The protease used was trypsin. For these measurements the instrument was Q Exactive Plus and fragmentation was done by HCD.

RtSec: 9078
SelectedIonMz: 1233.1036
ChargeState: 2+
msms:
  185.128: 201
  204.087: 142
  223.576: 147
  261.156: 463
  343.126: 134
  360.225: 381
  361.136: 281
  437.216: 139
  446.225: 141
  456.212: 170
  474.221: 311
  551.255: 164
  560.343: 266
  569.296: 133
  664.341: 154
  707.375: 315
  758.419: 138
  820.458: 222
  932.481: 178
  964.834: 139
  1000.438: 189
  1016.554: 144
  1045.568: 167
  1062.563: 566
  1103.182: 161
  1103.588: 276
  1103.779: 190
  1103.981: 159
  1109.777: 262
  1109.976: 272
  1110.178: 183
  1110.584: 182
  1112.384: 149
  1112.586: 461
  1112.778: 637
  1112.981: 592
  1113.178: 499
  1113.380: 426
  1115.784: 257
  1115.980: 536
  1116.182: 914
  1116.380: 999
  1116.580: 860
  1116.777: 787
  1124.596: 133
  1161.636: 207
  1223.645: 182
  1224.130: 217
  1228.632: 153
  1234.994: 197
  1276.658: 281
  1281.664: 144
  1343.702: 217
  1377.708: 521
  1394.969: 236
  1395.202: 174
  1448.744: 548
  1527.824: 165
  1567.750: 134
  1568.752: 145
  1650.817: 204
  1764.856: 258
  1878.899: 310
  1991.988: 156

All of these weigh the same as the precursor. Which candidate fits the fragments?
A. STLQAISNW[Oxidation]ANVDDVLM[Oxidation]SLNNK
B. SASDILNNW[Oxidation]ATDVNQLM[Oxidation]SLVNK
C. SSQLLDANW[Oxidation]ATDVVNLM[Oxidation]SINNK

B
Count the b and y ions that match: 2 for A, 16 for B and 1 for C.

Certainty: 90%
Peak labels: y2 at 261.156, b4-H2O at 343.126, y3 at 360.225, b4 at 361.136, a5 at 446.225, b5-H2O at 456.212, b5 at 474.221, y5 at 560.343, b6-H2O at 569.296, y6 at 707.375, y7 at 820.458, b9-NH3 at 1000.438, y9 at 1062.563, y10 at 1161.636, y11 at 1276.658, y12 at 1377.708, y13 at 1448.744, y14 at 1650.817, y15 at 1764.856, y16 at 1878.899, y17 at 1991.988